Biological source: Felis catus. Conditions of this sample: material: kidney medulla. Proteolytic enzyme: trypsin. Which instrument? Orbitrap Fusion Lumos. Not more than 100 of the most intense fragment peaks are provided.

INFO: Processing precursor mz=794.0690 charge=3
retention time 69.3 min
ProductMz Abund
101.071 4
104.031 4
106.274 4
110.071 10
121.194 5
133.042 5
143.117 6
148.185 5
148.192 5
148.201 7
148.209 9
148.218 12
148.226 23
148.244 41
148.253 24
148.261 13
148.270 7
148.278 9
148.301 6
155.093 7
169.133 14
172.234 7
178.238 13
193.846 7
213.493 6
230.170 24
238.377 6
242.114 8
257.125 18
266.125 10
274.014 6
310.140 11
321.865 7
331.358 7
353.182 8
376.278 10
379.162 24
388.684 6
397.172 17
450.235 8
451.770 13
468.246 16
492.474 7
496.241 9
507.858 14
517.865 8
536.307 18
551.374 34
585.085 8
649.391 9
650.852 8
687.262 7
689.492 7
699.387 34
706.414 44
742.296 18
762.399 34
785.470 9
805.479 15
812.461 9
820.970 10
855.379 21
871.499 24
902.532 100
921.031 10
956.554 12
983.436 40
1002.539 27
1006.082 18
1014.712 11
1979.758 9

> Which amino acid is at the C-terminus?
Lysine (K).

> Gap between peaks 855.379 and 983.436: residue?
Gap 128.057: glutamine (Q), residue mass 128.059.

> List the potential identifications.
* HQASSC(+57.02)ALQPPDSVPVGLC(+57.02)K(+229.16) [0.99]

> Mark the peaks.
immonium Q (101.071), immonium H (110.071), immonium C(cam) (133.042), intact tag (230.170), b2+ (266.125), int(PPD) (310.140), y1+ (376.278), int(PPDS) (397.172), y6++ (451.770), int(PPDSV) (496.241), y2+ (536.307), y3+ (649.391), y11++ (699.387), y4+ (706.414), b7+ (742.296), y5+ (805.479), b8+ (855.379), y6+ (902.532), b9+ (983.436)

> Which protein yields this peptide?
Cystatin fetuin-B-type domain-containing protein (FETUB, A0ABI7ZI23), residues 257 to 276.

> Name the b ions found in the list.
b2, b7, b8 and b9.